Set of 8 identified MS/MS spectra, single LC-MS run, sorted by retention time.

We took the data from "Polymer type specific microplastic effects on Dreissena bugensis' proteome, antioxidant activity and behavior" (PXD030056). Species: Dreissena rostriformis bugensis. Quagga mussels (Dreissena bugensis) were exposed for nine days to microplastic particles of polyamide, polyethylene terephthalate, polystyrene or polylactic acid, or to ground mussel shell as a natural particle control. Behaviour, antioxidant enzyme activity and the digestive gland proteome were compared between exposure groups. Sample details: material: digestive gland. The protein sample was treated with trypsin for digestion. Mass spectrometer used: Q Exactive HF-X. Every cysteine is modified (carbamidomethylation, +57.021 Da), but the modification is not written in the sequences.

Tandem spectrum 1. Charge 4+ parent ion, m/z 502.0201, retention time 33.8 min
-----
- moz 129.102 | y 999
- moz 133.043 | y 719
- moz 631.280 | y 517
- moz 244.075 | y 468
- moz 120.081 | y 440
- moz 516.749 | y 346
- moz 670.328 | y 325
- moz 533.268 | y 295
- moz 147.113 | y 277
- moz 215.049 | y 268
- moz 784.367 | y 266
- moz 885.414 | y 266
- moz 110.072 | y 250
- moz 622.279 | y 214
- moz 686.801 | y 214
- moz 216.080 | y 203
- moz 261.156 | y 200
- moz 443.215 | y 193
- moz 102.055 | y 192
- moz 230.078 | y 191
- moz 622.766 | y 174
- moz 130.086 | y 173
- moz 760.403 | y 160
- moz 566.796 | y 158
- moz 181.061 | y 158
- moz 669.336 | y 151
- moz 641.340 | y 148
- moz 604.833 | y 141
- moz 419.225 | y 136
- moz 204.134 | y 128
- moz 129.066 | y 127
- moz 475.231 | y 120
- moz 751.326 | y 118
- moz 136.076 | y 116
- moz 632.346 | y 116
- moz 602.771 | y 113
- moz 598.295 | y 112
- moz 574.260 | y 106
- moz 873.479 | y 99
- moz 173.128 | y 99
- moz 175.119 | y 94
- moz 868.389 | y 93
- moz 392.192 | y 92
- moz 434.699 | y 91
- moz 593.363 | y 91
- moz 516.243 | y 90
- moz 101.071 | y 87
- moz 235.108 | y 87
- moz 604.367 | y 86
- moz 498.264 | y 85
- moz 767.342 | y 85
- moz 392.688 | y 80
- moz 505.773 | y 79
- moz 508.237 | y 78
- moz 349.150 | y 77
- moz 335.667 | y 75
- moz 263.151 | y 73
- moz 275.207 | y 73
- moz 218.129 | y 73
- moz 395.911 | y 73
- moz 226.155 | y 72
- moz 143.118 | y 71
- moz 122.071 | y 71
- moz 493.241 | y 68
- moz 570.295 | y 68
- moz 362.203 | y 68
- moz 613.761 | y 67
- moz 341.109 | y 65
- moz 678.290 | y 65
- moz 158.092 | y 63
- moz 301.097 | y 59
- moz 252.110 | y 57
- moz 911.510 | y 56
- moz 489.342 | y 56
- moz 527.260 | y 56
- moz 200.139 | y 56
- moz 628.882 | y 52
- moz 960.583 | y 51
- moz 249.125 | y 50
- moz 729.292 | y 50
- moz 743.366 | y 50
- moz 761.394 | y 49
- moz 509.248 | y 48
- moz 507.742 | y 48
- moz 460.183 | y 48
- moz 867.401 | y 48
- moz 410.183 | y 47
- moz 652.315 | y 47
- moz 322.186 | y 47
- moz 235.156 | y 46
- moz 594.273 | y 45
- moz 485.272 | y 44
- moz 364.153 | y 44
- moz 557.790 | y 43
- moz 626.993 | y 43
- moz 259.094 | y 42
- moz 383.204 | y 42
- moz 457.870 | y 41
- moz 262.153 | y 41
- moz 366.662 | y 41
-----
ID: RPEGSAAKPTHLQEQLSR (confidence 0.90)
Theoretical neutral mass: 2004.0501 Da
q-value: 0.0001
Fragment annotation:
imm. Q 101.071
imm. E 102.055
imm. H 110.072
y1-NH3 158.092
y1 175.119
y2 262.153
b3 383.204
b10²⁺ 498.264
y8²⁺ 505.773
b5-H2O 509.248
b5 527.260
b11-H2O²⁺ 557.790
b11²⁺ 566.796
b6 598.295
y10²⁺ 604.833
y5 632.346
a7 641.340
b7-NH3 652.315
b7 669.336
y6-NH3 743.366
y6 760.403
y7 873.479

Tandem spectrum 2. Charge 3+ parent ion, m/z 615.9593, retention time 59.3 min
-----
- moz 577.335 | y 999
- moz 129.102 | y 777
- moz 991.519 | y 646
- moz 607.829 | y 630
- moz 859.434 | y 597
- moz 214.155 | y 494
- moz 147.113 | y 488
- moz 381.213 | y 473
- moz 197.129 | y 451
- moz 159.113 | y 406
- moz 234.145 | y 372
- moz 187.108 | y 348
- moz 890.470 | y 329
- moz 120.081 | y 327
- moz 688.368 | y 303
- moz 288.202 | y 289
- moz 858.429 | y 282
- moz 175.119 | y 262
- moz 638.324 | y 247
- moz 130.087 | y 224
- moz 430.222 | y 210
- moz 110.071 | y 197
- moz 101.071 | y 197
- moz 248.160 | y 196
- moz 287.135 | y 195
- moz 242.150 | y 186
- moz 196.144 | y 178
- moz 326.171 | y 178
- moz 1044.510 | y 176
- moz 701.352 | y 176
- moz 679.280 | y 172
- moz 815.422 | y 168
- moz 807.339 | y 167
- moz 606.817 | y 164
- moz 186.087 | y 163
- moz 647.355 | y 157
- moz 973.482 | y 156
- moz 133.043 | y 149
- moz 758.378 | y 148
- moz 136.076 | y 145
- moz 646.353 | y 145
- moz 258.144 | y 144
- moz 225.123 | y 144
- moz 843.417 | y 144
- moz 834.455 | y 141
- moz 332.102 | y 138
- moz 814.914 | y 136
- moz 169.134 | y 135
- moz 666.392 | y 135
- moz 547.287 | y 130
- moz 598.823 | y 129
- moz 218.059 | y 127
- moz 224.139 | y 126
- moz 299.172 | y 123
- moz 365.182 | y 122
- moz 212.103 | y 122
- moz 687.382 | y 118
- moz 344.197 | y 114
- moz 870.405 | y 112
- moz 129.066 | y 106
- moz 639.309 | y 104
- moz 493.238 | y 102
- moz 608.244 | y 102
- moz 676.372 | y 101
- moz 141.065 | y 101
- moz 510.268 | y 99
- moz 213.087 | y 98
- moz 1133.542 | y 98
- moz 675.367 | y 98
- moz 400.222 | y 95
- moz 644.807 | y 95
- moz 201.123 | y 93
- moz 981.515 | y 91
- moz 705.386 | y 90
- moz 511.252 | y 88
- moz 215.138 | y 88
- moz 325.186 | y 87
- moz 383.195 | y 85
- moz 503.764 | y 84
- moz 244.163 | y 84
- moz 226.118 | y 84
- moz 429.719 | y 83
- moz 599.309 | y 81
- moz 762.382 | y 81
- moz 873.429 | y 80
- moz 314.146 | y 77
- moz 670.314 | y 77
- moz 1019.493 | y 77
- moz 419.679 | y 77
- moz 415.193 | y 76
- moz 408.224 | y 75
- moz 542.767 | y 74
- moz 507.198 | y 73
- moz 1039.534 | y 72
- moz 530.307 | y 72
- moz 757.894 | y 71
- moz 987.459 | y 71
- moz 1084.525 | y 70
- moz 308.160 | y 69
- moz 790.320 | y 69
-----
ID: CGNILREPVQATCGDR (confidence 0.90)
Theoretical neutral mass: 1844.8622 Da
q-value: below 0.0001
Fragment annotation:
imm. Q 101.071
a1 133.043
y1 175.119
b2 218.059
b3 332.102
y4 507.198
y5 608.244
y11²⁺ 644.807
y6 679.280
y12²⁺ 701.352
y13²⁺ 757.894
y7-NH3 790.320
y7 807.339
y14²⁺ 814.914
a7 815.422
b7 843.417
b9 1039.534
Another precursor seems to contribute: SVANPDVGSDLR [z=2] - b2 187.108, b3 258.144, y2 288.202, y5 547.287, y6 646.353, y8 858.429

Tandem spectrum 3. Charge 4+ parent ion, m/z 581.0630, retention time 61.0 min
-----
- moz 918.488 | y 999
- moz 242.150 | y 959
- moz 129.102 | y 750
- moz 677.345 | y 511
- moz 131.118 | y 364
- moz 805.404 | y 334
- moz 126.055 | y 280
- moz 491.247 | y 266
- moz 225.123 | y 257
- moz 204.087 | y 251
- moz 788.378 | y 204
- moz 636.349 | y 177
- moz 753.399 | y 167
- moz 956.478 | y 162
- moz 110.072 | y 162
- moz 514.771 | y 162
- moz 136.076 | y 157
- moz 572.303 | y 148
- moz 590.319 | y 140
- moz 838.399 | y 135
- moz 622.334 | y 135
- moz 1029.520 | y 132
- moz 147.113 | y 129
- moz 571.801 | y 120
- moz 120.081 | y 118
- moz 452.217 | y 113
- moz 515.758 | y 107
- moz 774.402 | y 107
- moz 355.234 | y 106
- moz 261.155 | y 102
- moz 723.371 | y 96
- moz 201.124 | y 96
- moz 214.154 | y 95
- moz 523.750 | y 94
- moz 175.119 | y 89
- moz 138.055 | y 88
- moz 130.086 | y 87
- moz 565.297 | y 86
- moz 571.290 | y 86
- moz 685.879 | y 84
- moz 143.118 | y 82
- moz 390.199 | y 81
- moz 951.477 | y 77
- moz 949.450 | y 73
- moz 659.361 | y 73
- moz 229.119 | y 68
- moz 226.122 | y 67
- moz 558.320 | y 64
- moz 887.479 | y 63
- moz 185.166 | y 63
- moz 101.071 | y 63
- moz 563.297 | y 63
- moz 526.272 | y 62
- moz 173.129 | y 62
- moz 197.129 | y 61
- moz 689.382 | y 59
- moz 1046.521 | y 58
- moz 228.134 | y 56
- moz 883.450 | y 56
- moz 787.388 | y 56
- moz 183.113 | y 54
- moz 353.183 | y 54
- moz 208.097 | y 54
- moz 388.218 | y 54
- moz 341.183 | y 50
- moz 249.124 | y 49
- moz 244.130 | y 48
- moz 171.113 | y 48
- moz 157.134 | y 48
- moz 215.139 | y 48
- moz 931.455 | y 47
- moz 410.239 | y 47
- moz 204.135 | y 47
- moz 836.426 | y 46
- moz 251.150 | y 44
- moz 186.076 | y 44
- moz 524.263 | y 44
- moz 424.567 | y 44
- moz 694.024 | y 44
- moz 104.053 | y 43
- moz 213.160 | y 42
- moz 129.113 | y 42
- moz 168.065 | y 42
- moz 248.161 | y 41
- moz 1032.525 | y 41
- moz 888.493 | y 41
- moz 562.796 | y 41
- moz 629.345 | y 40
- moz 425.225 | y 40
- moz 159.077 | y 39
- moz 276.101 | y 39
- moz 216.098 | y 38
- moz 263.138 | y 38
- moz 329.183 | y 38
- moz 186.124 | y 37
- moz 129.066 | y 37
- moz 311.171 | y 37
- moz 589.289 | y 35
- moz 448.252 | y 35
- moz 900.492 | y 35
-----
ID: IKADKDNHVLHVIDTGIGM[Oxidation]TK (confidence 0.90)
Theoretical neutral mass: 2320.2209 Da
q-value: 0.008
Fragment annotation:
imm. M 104.053
imm. H 110.072
y1-H2O 129.102
y1-NH3 130.086
y1 147.113
y2 248.161
b9³⁺ 341.183
y7-H2O²⁺ 353.183
y4-CH4SO 388.218
b4-H2O 410.239
b11³⁺ 424.567
y4 452.217
y5 565.297
y6 622.334
b11²⁺ 636.349
b12²⁺ 685.879
y19³⁺ 694.024
y7 723.371
y8-CH4SO 774.402
y8 838.399
y16²⁺ 883.450
y9-CH4SO 887.479
y9 951.477
y10-H2O 1032.525

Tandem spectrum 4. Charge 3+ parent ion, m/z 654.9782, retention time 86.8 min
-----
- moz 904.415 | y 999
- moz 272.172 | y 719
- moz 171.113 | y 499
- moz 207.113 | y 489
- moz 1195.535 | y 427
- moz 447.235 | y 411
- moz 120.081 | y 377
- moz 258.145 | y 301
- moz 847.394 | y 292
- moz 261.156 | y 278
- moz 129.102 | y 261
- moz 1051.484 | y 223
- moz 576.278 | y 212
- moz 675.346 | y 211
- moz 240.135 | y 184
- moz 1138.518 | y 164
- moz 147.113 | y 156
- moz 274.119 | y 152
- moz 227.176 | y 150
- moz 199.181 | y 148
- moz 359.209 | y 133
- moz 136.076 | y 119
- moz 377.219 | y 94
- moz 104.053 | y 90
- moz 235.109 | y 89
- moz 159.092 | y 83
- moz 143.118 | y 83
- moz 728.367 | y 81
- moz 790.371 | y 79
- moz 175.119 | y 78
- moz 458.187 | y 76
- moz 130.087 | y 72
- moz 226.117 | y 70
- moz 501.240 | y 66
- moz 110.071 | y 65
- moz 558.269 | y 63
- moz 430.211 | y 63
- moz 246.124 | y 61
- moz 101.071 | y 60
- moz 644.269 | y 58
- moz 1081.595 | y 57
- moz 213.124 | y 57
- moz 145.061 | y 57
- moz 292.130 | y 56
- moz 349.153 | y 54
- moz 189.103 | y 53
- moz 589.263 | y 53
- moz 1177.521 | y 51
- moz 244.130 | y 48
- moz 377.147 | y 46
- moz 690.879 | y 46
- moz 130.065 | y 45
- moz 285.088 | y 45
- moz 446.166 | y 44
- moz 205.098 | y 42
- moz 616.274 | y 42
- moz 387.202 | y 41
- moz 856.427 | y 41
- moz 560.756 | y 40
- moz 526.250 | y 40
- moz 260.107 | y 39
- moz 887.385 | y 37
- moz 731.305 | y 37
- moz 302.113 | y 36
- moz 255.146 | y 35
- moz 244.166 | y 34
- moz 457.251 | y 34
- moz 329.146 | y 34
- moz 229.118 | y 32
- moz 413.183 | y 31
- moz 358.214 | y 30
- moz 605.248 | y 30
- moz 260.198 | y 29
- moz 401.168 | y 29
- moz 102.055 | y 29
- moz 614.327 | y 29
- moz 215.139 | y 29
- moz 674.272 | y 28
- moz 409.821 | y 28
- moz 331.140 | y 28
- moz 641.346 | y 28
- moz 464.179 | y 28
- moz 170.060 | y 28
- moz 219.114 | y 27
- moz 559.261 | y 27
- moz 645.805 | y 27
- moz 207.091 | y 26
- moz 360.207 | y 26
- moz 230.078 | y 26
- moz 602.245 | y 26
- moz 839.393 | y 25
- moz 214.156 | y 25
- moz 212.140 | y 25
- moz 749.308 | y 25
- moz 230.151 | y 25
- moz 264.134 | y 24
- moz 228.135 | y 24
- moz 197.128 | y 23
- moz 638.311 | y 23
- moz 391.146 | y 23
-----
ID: ILMMQQSGSMQNINDPR (confidence 0.90)
Theoretical neutral mass: 1961.9121 Da
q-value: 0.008
Fragment annotation:
imm. Q 101.071
imm. M 104.053
y1 175.119
a2 199.181
b2 227.176
y2-NH3 255.146
y2 272.172
b3 358.214
y3 387.202
y4 501.240
y5 614.327
y6 728.367
y7-NH3 839.393
y7 856.427
Another precursor seems to contribute: IGSFGGDVEWNK [z=2] - y1 147.113, b2 171.113, b3 258.145, y2 261.156, y3 447.235, y4 576.278, y5 675.346, y6 790.371, y7 847.394, y8 904.415, y9 1051.484, y10 1138.518, y11 1195.535

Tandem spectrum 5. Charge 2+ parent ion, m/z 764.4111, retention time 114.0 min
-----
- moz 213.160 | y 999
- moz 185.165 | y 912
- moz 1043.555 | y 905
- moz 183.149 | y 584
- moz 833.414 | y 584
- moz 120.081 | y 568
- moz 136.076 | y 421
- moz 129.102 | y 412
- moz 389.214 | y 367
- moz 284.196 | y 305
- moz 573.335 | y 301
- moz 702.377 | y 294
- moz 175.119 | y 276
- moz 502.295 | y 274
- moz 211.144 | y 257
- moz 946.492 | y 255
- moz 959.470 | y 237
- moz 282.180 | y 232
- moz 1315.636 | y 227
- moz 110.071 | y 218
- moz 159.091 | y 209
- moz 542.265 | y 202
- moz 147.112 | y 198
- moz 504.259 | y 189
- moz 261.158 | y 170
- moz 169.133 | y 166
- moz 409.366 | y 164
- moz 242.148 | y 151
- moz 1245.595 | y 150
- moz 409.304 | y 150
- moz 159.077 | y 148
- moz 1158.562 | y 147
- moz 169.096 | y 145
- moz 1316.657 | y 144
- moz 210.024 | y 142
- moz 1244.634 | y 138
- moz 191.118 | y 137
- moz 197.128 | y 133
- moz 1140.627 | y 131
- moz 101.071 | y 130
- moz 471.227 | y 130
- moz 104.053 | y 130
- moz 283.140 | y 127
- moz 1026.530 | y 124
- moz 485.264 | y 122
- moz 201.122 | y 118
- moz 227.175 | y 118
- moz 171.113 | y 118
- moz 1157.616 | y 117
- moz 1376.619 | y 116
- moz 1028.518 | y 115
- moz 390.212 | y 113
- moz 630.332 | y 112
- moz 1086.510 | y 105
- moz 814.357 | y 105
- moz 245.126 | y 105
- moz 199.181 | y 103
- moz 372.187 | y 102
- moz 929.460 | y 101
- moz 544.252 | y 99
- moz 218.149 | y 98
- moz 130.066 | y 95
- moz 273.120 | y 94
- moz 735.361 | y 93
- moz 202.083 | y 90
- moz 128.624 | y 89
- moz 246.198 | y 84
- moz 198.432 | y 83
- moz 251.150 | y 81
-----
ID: VLASNPIMEAIGNAK (confidence 0.99)
Theoretical neutral mass: 1526.8127 Da
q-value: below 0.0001
Fragment annotation:
imm. M 104.053
y1-H2O 129.102
y1 147.112
internal-AS 159.077
internal-IG 171.113
internal-PI-CO 183.149
a2 185.165
y2-NH3 201.122
internal-SN 202.083
internal-PI 211.144
b2 213.160
y2 218.149
internal-AIG 242.148
internal-ASN 273.120
b3 284.196
y4-NH3 372.187
y4 389.214
internal-PIME 471.227
b5 485.264
y5 502.295
internal-PIMEA 542.265
y6 573.335
y7 702.377
y8 833.414
y9-NH3 929.460
y9 946.492
b10 1026.530
y10 1043.555
y11 1157.616
y12 1244.634

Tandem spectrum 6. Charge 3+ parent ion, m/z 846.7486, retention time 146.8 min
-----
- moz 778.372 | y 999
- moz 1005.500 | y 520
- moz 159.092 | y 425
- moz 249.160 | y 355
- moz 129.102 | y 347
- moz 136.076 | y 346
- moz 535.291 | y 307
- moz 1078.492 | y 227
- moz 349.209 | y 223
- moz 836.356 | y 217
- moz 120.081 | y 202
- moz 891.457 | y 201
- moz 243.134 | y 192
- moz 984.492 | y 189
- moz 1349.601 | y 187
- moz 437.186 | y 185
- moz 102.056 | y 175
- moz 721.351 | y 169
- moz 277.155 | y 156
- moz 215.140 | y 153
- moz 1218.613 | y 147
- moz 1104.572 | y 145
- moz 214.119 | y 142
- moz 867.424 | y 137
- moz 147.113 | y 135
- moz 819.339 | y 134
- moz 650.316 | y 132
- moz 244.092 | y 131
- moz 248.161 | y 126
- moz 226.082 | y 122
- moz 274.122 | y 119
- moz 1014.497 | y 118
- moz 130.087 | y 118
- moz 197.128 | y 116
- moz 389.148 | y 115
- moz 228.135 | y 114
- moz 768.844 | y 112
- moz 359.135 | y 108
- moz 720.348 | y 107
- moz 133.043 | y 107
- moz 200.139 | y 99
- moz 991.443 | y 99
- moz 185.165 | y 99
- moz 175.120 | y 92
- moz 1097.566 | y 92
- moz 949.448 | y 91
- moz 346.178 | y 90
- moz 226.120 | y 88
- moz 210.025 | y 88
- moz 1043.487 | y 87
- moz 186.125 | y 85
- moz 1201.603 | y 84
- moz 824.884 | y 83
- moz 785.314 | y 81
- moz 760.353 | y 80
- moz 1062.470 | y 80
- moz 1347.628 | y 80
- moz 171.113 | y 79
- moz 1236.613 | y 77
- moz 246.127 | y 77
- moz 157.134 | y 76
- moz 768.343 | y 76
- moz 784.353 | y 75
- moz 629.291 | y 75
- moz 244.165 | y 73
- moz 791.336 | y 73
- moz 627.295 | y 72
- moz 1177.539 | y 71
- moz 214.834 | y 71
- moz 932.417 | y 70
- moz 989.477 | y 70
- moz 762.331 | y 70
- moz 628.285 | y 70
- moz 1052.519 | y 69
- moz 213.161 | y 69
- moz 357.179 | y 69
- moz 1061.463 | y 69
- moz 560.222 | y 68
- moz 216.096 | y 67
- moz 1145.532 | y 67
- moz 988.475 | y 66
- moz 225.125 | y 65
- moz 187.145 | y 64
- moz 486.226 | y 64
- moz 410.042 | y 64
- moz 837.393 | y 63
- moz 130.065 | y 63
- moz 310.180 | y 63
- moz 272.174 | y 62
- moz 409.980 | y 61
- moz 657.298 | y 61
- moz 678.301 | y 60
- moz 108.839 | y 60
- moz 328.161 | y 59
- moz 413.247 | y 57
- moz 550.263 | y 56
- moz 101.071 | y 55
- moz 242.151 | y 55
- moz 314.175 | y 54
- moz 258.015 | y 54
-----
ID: YICLDNGIELENVNIGADWTTK (confidence 0.90)
Theoretical neutral mass: 2537.2108 Da
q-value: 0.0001
Fragment annotation:
imm. E 102.056
y1-H2O 129.102
y1-NH3 130.087
imm. C(cam) 133.043
imm. Y 136.076
y1 147.113
imm. W 159.092
internal-GI 171.113
internal-NV-CO 186.125
internal-NI-CO 200.139
internal-NV 214.119
internal-IE-CO 215.140
internal-EN-CO 216.096
internal-IE-H2O 225.125
internal-EN-H2O 226.082
internal-NI 228.135
internal-IGA 242.151
internal-IE 243.134
internal-EN 244.092
internal-IC-CO 246.127
y2 248.161
a2 249.160
internal-IC 274.122
b2 277.155
internal-NVN 328.161
y3 349.209
internal-LEN 357.179
internal-CLD 389.148
b3 437.186
y4 535.291
b4 550.263
y5 650.316
y6 721.351
y7 778.372
b7-NH3 819.339
b7 836.356
y8 891.457
b8-NH3 932.417
b8 949.448
y9-NH3 988.475
y9-NH3 iso1 989.477
y9 1005.500
b9-NH3 1061.463
b9-NH3 iso1 1062.470
b9 1078.492
y10 1104.572
y11 1218.613

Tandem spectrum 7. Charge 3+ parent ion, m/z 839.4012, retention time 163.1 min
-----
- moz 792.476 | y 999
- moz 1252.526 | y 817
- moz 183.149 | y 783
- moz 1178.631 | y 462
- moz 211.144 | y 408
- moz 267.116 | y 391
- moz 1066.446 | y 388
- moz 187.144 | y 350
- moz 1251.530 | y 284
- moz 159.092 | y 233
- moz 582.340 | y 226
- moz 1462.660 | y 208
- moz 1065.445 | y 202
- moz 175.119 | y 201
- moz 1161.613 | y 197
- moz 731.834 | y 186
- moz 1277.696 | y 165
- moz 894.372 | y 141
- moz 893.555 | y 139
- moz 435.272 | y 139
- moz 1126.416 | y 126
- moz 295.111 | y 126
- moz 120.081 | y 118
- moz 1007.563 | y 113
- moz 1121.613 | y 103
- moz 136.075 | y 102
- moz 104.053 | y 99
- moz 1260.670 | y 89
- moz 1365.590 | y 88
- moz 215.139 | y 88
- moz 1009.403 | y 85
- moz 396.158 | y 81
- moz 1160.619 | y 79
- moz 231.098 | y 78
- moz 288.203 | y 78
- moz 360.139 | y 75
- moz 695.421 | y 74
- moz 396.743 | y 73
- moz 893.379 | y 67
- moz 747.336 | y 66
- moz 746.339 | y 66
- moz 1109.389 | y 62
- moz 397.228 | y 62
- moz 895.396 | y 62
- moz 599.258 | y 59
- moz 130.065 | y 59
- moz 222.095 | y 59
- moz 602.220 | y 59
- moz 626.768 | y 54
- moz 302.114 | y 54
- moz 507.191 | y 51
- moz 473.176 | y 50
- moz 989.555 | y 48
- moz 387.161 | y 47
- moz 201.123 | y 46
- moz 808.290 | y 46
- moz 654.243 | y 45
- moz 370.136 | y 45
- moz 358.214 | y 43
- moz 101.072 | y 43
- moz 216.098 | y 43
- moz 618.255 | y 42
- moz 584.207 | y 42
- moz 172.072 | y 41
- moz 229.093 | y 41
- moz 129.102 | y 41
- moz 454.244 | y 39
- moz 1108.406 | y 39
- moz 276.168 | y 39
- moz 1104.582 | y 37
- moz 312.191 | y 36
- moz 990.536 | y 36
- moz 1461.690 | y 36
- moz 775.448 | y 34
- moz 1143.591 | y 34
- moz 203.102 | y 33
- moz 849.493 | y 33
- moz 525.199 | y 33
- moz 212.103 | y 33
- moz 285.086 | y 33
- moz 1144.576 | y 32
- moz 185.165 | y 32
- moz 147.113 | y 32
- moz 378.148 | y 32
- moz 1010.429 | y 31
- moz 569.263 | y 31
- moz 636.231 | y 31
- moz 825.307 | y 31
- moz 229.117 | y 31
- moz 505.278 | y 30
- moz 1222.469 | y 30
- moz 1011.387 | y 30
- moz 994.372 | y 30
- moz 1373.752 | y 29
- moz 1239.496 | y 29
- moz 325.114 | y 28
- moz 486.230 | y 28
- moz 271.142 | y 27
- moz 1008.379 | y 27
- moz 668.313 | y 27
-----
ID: MYTEEGNWDIVGNNTPIFFIR (confidence 0.99)
Theoretical neutral mass: 2515.1842 Da
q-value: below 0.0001
Fragment annotation:
imm. M 104.053
imm. F 120.081
imm. Y 136.075
imm. W 159.092
internal-GN 172.072
y1 175.119
internal-PI-CO 183.149
internal-DI-CO 201.123
internal-TE-CO 203.102
internal-PI 211.144
internal-NT 216.098
internal-NN 229.093
internal-DI 229.117
internal-TE 231.098
a2 267.116
internal-VGN 271.142
y2 288.203
b2 295.111
internal-WD 302.114
internal-TPI 312.191
internal-PIF 358.214
internal-TEE 360.139
b3-H2O 378.148
internal-GNNT 387.161
b3 396.158
y6²⁺ 396.743
y3 435.272
internal-GNWD 473.176
internal-PIFF 505.278
b4-H2O 507.191
b4 525.199
y4 582.340
b5-H2O 636.231
b5 654.243
y5 695.421
y6-NH3 775.448
y6 792.476
b7 825.307
y8-H2O 989.555
y8-NH3 990.536
y8 1007.563
b8 1011.387
y9-NH3 1104.582
b9-H2O 1108.406
b9-NH3 1109.389
y9 1121.613
b9 1126.416
y10-H2O 1160.619
y10-NH3 1161.613
y10 1178.631
b10-NH3 1222.469
b10 1239.496
y11-NH3 1260.670
y11 1277.696
y12-NH3 1373.752

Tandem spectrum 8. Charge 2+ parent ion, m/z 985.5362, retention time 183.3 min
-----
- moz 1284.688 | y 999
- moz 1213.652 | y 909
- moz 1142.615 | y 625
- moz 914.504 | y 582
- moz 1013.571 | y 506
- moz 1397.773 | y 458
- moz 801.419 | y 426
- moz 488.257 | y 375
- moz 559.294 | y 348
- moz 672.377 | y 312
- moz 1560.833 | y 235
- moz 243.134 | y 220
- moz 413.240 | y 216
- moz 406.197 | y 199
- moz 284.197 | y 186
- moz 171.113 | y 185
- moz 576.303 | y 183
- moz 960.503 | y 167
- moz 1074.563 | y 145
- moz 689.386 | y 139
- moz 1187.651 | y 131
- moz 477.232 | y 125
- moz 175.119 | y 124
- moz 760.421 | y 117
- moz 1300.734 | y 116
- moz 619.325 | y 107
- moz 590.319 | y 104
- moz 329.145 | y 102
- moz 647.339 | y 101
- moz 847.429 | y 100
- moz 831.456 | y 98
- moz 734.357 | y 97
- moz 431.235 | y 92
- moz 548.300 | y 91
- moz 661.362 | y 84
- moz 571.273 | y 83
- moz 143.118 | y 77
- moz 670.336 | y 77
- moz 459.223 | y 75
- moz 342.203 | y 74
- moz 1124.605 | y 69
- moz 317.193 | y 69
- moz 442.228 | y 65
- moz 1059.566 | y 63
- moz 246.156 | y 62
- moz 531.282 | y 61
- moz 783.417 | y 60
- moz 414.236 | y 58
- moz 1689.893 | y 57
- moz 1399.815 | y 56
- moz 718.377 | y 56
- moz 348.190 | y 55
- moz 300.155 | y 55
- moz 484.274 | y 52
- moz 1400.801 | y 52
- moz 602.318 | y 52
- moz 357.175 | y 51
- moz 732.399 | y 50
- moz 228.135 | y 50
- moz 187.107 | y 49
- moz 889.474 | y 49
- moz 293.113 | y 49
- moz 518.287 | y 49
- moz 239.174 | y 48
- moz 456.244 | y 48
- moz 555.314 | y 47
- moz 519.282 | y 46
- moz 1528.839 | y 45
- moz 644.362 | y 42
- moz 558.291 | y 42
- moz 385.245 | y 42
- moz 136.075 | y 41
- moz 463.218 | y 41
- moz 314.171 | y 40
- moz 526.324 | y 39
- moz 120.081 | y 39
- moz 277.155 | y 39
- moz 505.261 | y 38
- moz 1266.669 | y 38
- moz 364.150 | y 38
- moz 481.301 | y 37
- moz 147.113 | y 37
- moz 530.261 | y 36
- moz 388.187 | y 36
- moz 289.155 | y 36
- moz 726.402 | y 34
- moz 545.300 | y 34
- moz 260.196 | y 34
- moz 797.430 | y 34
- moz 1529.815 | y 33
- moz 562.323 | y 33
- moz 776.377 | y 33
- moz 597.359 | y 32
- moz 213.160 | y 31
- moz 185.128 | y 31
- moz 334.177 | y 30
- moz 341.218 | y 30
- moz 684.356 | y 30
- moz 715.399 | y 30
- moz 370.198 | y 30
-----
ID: DVGGLEVLINLLDTEEIK (confidence 0.90)
Theoretical neutral mass: 1969.0619 Da
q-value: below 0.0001
Fragment annotation:
y1 147.113
a2 187.107
y2 260.196
b4 329.145
a5 414.236
b5 442.228
y4 518.287
b6 571.273
y5 619.325
b7 670.336
y6 734.357
b8 783.417
y7 847.429
y9 1074.563
y10 1187.651
y11 1300.734
y12 1399.815
y13 1528.839